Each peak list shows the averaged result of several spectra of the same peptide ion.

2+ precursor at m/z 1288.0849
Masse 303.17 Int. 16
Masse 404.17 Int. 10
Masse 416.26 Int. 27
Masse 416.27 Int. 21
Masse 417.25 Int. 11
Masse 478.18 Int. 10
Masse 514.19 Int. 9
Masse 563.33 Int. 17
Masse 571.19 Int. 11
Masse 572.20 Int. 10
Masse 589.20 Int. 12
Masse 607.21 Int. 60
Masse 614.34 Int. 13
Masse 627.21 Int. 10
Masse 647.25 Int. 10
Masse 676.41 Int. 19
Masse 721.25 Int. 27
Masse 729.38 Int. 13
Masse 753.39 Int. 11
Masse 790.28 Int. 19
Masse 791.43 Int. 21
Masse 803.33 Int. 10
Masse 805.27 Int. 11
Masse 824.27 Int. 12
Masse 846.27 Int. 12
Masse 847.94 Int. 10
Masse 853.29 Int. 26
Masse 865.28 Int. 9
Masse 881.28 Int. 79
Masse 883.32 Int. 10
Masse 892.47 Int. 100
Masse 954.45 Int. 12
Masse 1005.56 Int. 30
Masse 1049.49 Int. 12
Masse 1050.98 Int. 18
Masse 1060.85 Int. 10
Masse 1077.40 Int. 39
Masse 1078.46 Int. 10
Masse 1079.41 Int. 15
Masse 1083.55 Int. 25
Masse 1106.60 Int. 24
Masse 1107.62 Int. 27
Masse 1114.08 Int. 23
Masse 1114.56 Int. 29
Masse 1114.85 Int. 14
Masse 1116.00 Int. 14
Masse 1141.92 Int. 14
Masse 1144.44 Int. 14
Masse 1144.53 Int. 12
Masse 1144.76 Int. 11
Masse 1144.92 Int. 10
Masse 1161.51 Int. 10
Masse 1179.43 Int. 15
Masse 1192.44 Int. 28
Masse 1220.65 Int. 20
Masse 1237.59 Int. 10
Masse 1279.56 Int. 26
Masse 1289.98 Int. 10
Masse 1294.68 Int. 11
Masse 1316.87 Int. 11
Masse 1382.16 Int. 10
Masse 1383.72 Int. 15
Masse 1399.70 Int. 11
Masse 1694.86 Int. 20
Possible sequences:
#1 MSQMEGGC[Carbamidomethyl]PVDYNTITDLFLQR [confident]
PTMs: carbamidomethylation on C8; Formula: C109H171N29O37S3; Monoisotopic mass: 2574.1553 Da; Matched intensity: 56%; Bond coverage: 15 of 21; Order not shown by the fragments: M1-M4, P9-V10, Q21-R22
Matched peaks: 303.17 y2 | 416.26 y3 | 563.33 y4 | 676.41 y5 | 791.43 y6 | 892.47 y7 | 1005.56 y8 | 1106.60 y9 | 1220.65 y10 | 1383.72 y11 | 1694.86 y14 | 847.94 y14^2+ | 1049.49 y18^2+ | 478.18 b4 | 607.21 b5 | 721.25 b7 | 881.28 b8 | 1077.40 b10 | 1192.44 b11 | 589.20 b5-H2O | 853.29 a8 | 1279.56 parent-NH3^2+ | 1107.62 y9 isotope

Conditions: Sample organism: Zea mays. How were the ions fragmented? By CID.